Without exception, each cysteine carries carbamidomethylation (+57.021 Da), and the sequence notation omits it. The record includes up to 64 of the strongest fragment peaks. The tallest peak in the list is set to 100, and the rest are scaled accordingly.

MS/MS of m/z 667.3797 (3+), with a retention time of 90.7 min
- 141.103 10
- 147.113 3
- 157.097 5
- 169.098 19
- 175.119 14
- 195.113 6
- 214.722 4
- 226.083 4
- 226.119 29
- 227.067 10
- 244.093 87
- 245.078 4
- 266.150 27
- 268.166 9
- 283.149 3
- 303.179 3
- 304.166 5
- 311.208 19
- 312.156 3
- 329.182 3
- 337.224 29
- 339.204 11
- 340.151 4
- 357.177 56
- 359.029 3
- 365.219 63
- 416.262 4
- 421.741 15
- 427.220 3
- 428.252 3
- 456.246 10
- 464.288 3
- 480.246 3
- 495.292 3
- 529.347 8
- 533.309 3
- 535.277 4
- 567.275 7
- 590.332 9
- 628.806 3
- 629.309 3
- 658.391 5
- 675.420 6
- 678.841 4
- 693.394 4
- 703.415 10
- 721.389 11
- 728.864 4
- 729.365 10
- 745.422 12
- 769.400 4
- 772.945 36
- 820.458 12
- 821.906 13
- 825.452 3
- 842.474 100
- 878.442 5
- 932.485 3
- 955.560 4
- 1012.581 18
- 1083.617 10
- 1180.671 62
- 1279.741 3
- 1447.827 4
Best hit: DQLVPPAVPAGLPSELLQR
Certainty: very high, 99%
Formula: C90H150N24O27; Protein match: Outer membrane protein OprM (oprM, A0A0S4KS28); Position in protein: 260-278; Measured neutral mass: 1999.117 Da; Residues whose order the peaks leave open: D1-Q2, P6-A7
Peak labels: 141.103 internal PA-CO; 169.098 internal PA; 175.119 y1+; 195.113 internal PP; 226.083 b2-H2O+; 226.119 internal PAG; 227.067 b2-NH3+; 244.093 b2+; 266.150 internal PPA; 268.166 internal PAV; 303.179 y2+; 329.182 a3+; 339.204 internal AVPA; 340.151 b3-NH3+; 357.177 b3+; 365.219 internal VPPA; 416.262 y3+; 421.741 y7++; 427.220 internal LPSE; 428.252 a4+; 456.246 b4+; 529.347 y4+; 533.309 y10-H2O++; 658.391 y5+; 693.394 a7+; 721.389 b7+; 745.422 y6+; 772.945 y15++; 820.458 b8+; 825.452 y7-NH3+; 842.474 y7+; 955.560 y8+; 1012.581 y9+; 1083.617 y10+; 1180.671 y11+; 1279.741 y12+; 1447.827 y14+

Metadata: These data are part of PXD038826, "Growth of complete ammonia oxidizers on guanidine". Source species: Candidatus Nitrospira inopinata. Protease for the digest: trypsin. Precursors were fragmented using HCD; instrument: Q Exactive HF.